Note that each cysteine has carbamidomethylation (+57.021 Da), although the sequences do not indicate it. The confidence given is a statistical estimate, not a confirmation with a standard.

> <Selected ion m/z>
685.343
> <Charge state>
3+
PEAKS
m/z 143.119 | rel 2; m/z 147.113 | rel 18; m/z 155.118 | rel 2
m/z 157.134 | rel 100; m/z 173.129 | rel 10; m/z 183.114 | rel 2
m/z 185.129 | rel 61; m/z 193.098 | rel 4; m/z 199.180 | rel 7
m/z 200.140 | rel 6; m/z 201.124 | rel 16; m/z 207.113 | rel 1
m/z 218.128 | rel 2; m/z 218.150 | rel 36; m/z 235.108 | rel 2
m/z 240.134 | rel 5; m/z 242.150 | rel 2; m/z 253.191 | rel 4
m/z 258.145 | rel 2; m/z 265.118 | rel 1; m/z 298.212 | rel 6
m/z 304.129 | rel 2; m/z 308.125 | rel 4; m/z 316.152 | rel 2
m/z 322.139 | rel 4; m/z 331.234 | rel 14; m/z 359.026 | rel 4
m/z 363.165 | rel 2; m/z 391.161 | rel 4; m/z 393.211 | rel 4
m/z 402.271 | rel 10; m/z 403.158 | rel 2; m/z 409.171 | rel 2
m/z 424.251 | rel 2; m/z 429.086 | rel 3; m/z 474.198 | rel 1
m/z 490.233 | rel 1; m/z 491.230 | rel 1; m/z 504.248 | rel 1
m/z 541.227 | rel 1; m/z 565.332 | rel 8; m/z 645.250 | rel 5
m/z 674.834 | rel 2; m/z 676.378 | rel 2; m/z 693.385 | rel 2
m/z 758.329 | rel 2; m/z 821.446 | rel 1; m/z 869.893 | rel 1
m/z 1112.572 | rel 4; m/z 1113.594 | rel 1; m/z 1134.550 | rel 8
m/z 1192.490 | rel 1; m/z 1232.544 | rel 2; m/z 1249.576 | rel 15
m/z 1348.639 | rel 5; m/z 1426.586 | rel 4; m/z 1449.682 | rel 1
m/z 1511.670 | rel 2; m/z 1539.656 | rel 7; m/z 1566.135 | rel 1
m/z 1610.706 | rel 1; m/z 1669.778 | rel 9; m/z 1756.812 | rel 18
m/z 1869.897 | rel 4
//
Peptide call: ALLSGYTVDGSFQQYAIAK with a sodium ion in place of a proton (+21.982 Da) (unlocalised) (90%)
From protein: alcohol dehydrogenase (BJF96_g4110, A0A2J8CIU0)
Precursor neutral mass: 2053.007 Da
Fragment assignments:
  147.113 y1
  218.150 y2
  331.234 y3
  402.271 y4
  565.332 y5
  693.385 y6
  821.446 y7
  1112.572 y10
  1249.576 y11
  1348.639 y12
  674.834 y12++
  1449.682 y13
  1669.778 y15
  1756.812 y16
  1869.897 y17
  185.129 b2
  298.212 b3
  200.140 y2-H2O
  201.124 y2-NH3
  1232.544 y11-NH3
  869.893 y16-H2O++
  424.251 b5-H2O
  157.134 a2
  207.113 int SF-CO
  235.108 int SF
  240.134 int LSG-H2O
  258.145 int LSG
  265.118 int YT
  304.129 int GYT-H2O
  308.125 int SGY
  322.139 int GYT
  363.165 int SFQ
  409.171 int SGYT

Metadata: The biological material was derived from Verticillium dahliae JR2. Recorded for this sample: strain: JR2; material: mycelium; medium: potato dextrose medium; time: 5 days growth; extract: GFP-Trap pull-down eluate. Peptides were generated by digestion with trypsin. Note that the instrument was Q Exactive HF. The software merged each recognised isotope cluster into one peak at charge 1.